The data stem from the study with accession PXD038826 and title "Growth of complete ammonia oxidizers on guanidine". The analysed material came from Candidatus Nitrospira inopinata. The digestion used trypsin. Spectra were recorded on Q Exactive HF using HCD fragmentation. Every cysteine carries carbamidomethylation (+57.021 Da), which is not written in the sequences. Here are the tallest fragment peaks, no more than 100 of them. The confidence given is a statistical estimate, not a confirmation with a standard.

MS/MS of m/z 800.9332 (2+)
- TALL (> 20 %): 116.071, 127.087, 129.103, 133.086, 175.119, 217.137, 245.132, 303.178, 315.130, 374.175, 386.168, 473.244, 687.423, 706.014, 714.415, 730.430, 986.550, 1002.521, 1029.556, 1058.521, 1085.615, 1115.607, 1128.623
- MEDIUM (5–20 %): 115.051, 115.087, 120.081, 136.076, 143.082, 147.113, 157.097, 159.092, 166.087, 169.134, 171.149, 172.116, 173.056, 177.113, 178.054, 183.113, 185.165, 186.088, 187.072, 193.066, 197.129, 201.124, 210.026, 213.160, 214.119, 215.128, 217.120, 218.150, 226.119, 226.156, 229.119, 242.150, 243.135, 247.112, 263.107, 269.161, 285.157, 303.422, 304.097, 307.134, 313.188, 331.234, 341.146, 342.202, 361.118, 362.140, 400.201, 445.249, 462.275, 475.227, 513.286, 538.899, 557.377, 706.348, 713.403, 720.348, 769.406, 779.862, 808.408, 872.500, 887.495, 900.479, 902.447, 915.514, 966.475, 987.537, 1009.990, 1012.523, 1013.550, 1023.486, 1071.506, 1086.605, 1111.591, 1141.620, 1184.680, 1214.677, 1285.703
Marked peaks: 374.175 b3, 217.137 a2, 245.132 b2, 730.430 y6, 473.244 b4, 1029.556 y9, 129.103 y1-H2O, 1128.623 y10, 342.202 internal-LEV, 915.514 y8, 201.124 y2-NH3, 462.275 y4, 445.249 y4-NH3, 218.150 y2, 713.403 y6-NH3, 1012.523 y9-NH3, 331.234 y3, 400.201 internal-PK(+43.01)M, 147.113 y1, 313.188 internal-VVN, 513.286 internal-PK(+43.01)ML, 1111.591 y10-NH3
Matches:
1. MLEVVNGQPK(+43.01)MLAK [90%]
PTMs: carbamylation on K10 | Formula: C69H121N19O20S2 | Monoisotopic mass: 1599.8477 Da | Precursor error: +2.6 ppm | Share of listed intensity explained: 35% | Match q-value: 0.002 | Source protein: Uncharacterized protein (NITINOP_1582, A0A0S4KTC6) | Species: Candidatus Nitrospira | Observed mass: 1599.852 Da | Order not fixed by the main ion series: M1-L2, G7-Q8, P9-K10